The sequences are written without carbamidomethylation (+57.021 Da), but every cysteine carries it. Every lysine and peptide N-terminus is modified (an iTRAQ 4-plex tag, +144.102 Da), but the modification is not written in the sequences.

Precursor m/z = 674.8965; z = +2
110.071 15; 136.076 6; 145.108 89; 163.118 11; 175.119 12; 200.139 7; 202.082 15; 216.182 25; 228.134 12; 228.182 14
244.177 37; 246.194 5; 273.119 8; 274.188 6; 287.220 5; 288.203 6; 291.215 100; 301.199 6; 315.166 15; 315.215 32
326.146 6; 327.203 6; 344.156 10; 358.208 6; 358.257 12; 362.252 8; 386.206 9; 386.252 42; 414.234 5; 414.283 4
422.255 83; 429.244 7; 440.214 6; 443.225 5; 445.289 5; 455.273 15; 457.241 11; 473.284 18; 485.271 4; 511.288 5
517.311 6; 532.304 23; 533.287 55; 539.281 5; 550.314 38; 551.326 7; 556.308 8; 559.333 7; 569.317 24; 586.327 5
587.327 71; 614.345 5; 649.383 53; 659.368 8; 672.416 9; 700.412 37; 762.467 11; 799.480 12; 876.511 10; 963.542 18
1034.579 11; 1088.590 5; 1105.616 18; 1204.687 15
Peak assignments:
* 291.215 = y1 +K
* 422.255 = y2 +M
* 550.314 = y3 +Q
* 649.383 = y4 +V
* 762.467 = y5 +I
* 876.511 = y6 +N
* 963.542 = y7 +S
* 1034.579 = y8 +A
* 1105.616 = y9 +A
* 244.177 = b1 +V
* 315.215 = b2 +A
* 386.252 = b3 +A
* 473.284 = b4 +S
* 587.327 = b5 +N
* 700.412 = b6 +I
* 799.480 = b7 +V
* 274.188 = y1-NH3
* 532.304 = y3-H2O
* 533.287 = y3-NH3
* 1088.590 = y9-NH3
* 455.273 = b4-H2O
* 569.317 = b5-H2O
* 216.182 = a1
* 287.220 = a2
* 358.257 = a3
* 445.289 = a4
* 559.333 = a5
* 672.416 = a6
* 200.139 = internal-NI-CO
* 202.082 = internal-SN
* 228.134 = internal-NI
* 273.119 = internal-ASN
* 315.166 = internal-SNI
* 327.203 = internal-NIV
* 344.156 = internal-AASN
* 386.206 = internal-ASNI
* 414.234 = internal-SNIV
* 145.108 = tag ion
Shortlist:
  VAASNIVQMK, 99%
PTMs: only the fixed ones
Formula: C53[13C]6H105N15[15N]2O16S
Theoretical neutral mass: 1347.7788 Da
Share of listed intensity explained: 83%
Species: Mus musculus
Measured neutral mass: 1347.778 Da

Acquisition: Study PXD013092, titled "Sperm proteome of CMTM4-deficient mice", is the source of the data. The sample originates from Mus musculus. Cleavage enzyme: trypsin. Source instrument: Q Exactive.